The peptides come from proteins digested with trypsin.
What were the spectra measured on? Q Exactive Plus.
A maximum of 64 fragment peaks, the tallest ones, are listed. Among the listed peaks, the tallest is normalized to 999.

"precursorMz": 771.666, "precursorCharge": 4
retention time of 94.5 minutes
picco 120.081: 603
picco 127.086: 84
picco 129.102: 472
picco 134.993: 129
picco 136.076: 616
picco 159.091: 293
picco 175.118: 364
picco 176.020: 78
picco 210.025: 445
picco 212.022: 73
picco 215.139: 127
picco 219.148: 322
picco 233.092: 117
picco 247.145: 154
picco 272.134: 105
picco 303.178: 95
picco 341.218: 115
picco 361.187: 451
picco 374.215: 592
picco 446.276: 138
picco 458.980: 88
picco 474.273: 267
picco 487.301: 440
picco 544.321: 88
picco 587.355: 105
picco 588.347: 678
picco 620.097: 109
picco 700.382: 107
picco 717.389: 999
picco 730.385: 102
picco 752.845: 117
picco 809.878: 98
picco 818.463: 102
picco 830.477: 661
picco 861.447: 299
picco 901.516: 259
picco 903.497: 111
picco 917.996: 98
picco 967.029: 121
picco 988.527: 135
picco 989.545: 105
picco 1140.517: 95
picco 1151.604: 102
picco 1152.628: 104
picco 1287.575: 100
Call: FVNILM[+15.9949]VDGKKSTAEAIVYSALETLAQR
Confidence: near certain, 99%
Modifications: oxidation on M6
Formula: C137H227N35O43S
Calculated monoisotopic mass: 3082.6373 Da
Measured neutral mass: 3082.635 Da
Residues the ladder does not order: F1-V2, M6-V18, Y19-S20
What each peak is: 120.081 -> imm(F); 136.076 -> imm(Y); 175.118 -> y1; 215.139 -> internal TL; 219.148 -> a2; 247.145 -> b2; 303.178 -> y2; 341.218 -> internal NIL; 361.187 -> b3; 374.215 -> y3; 446.276 -> a4; 474.273 -> b4; 487.301 -> y4; 587.355 -> b5; 588.347 -> y5; 717.389 -> y6; 830.477 -> y7; 901.516 -> y8; 967.029 -> b18 2+; 1151.604 -> y10